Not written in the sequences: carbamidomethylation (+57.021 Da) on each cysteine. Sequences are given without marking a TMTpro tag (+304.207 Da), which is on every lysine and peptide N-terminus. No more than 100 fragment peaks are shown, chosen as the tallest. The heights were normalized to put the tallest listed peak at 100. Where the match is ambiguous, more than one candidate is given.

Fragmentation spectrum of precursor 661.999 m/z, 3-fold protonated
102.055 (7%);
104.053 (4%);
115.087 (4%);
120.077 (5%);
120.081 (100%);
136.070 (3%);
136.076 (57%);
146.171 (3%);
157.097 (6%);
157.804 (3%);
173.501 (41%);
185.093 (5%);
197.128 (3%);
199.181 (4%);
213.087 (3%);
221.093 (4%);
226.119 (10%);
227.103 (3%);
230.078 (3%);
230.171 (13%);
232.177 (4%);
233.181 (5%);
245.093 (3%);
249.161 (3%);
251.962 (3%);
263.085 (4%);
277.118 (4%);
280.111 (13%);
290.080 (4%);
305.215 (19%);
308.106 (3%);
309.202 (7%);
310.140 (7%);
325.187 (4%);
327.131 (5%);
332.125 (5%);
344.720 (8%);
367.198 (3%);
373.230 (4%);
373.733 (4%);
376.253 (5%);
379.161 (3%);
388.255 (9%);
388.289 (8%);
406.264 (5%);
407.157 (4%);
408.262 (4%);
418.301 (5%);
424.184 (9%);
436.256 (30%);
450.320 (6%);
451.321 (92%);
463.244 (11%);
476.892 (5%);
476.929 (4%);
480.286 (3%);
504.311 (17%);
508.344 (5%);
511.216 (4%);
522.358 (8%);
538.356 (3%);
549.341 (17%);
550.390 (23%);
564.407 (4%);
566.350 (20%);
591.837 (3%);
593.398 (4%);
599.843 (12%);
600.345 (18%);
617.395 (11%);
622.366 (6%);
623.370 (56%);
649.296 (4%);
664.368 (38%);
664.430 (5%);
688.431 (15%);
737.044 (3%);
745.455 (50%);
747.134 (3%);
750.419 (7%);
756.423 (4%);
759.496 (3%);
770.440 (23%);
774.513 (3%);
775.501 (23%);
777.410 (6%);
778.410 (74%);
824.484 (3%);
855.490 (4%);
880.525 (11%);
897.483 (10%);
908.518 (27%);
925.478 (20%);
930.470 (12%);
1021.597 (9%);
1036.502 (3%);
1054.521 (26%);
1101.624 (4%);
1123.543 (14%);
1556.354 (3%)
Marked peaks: 451.321 y1+; 566.350 y2+; 623.370 y3+; 770.440 y4+; 930.470 y5+; 436.256 b1+; 549.341 b2+; 664.368 b3+; 778.410 b4+; 925.478 b5+; 1054.521 b6+; 408.262 a1+; 750.419 a4+; 897.483 a5+; 230.078 DN internal; 277.118 FE internal; 280.111 CF-CO internal; 290.080 EC internal; 308.106 CF internal; 102.055 E immonium; 104.053 M immonium; 120.081 F immonium; 305.215 intact tag
Suggested sequence: MLDNFECFGDK (0.99)
Formula: C75[13C]14H136N16[15N]4O26S2
Share of listed intensity explained: 48%
Cleavages seen: 10 of 10
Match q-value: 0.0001
Protein's organism: Mus musculus
Neutral mass: 1982.975 Da

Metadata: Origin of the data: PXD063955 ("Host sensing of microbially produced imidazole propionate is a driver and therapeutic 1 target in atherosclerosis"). Sample from Mus musculus. Proteins were digested with trypsin. Instrument: Orbitrap Fusion, HCD.